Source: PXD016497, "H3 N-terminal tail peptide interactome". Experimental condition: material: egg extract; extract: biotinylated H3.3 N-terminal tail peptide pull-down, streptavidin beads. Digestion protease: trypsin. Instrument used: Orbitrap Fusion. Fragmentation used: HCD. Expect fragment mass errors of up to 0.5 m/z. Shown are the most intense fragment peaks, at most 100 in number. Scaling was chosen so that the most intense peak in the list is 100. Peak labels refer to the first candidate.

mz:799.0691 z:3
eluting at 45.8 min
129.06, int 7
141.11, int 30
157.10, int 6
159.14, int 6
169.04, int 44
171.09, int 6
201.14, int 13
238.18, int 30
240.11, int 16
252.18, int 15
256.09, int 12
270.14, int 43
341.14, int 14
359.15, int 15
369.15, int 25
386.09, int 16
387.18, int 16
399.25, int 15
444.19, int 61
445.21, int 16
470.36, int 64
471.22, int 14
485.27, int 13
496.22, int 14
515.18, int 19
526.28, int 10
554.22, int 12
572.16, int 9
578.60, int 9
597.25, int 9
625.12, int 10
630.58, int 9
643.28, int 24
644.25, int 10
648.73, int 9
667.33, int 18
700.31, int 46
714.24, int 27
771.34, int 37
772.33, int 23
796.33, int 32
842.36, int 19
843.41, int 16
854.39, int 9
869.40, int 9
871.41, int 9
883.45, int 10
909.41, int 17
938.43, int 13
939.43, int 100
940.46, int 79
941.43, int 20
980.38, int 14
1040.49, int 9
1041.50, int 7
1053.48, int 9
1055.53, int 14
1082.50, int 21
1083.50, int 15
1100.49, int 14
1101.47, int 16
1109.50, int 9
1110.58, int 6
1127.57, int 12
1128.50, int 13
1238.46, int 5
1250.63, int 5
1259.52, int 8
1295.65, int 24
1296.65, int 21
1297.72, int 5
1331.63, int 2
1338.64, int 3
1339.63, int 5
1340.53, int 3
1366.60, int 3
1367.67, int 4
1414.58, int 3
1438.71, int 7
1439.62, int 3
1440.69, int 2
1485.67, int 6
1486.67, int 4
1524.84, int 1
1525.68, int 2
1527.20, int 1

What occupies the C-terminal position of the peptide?
Lysine [K].

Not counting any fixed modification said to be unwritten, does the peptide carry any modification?
No, none.

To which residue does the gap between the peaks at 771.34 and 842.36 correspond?
Between the peaks lies a gap of 71.02, matching alanine (A), for which the residue mass is 71.04.

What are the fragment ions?
444.19  y_4
515.18  y_5
643.28  y_7
700.31  y_8
771.34  y_9
842.36  y_10
939.43  y_11
470.36  y_11++
1040.49  y_12
1127.57  y_13
1295.65  y_15
648.73  y_15++
1366.60  y_16
1524.84  y_18
201.14  b_2
387.18  b_4
871.41  b_10
1100.49  b_13
129.06  y_1-H2O
1109.50  y_13-H2O
270.14  b_3-H2O
369.15  b_4-H2O
1082.50  b_13-H2O
1250.63  b_15-H2O
1438.71  b_17-H2O
359.15  a_4
445.21  y_4 isotope
1041.50  y_12 isotope
1083.50  b_13-H2O isotope
1296.65  y_15 isotope
1439.62  b_17-H2O isotope

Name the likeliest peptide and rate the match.
LSSVPCGGAVSAAPASTPAAGGAAPAEK [99%]

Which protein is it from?
Large ribosomal subunit protein P2 (XELAEV_18011978mg, A0A974HXZ6), residues 86 to 113; the same sequence is also encoded elsewhere (other genes: 1).

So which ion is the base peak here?
m/z: 939.43 | Ion: y_11 | Description: the last 11 residues (PAAGGAAPAEK), charge 1+